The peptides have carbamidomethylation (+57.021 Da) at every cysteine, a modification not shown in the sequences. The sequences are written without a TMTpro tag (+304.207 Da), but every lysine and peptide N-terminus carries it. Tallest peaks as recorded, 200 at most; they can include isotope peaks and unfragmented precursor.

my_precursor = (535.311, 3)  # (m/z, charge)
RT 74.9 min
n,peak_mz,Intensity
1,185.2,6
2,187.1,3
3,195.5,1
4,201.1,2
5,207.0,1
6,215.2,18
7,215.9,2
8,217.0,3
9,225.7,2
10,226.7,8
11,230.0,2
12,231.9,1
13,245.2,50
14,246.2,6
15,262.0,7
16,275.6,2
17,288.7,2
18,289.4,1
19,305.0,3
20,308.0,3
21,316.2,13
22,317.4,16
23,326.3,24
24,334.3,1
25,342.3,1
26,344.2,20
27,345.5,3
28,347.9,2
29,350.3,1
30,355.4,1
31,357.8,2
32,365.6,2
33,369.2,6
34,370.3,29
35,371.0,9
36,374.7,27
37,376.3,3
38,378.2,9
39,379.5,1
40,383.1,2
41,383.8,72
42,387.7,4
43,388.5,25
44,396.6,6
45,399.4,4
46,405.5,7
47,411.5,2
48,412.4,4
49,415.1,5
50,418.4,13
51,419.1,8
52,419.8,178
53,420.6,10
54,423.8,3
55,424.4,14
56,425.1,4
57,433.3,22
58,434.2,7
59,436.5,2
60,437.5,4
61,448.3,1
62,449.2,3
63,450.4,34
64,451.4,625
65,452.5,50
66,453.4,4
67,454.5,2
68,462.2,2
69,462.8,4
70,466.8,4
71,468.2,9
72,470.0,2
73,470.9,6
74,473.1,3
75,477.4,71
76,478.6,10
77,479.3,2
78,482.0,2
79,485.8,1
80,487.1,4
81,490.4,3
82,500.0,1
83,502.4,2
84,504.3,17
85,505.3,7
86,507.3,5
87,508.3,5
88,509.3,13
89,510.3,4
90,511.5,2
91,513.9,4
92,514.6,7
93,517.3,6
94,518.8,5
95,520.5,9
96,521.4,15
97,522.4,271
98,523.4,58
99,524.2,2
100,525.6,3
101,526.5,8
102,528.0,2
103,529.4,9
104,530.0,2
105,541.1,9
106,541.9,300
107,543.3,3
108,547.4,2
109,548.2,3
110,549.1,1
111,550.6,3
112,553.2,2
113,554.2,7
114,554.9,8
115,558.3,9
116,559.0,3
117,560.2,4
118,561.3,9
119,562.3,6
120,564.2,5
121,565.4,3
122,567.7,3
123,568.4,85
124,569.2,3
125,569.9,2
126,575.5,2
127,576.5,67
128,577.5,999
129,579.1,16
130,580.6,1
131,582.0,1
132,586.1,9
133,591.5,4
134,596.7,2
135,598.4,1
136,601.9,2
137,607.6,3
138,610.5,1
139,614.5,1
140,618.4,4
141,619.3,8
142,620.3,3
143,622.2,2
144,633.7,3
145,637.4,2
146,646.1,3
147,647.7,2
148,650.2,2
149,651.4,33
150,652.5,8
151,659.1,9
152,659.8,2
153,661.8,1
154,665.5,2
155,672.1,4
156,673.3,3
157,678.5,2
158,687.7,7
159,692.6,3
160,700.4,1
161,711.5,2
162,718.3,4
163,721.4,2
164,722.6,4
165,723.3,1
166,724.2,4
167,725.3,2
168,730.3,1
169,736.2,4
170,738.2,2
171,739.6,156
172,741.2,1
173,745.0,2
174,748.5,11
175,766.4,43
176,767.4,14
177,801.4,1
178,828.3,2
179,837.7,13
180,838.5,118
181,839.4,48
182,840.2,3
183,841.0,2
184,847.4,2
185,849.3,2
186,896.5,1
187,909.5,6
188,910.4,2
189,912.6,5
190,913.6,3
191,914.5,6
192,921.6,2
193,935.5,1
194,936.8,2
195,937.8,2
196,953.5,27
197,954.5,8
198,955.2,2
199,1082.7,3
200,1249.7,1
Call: LSAYVDEAK (99%)
Modifications: only the fixed ones; Share of listed intensity explained: 77%; Cleavages seen: 6 of 8; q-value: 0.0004; Source protein: APOBEC1 complementation factor (A1cf, Q5YD48); Position in protein: 503-511; Precursor neutral mass: 1602.911 Da
Peak assignments:
y3^2 326.3
b4^2 370.3
y4-H2O^2 374.7
y4^2 383.8
b5^2 419.8
y1 451.4
y1 isotope 452.5
y2 522.4
y2 isotope 523.4
b7^2 541.9
b8-H2O^2 568.4
b3 576.5
b8^2 577.5
y3 651.4
y3 isotope 652.5
b4 739.6
y4 766.4
y4 isotope 767.4
b5 838.5
b5 isotope 839.4
b6 953.5
b6 isotope 954.5

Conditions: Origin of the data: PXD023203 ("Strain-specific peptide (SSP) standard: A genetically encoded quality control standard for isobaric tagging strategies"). Taxonomy: Mus musculus. Recorded for this sample: material: liver; mixed channels: liver from 8 mouse strains (129S1/SvImJ, A/J, C57BL/6J, CAST/EiJ, NOD/ShiLtJ, NZO/HlLtJ, PWK/PhJ, WSB/EiJ). For digestion, trypsin was used. Precursors were fragmented using CID; instrument: Orbitrap Eclipse. MS2 resolution: low (0.5 m/z tolerance).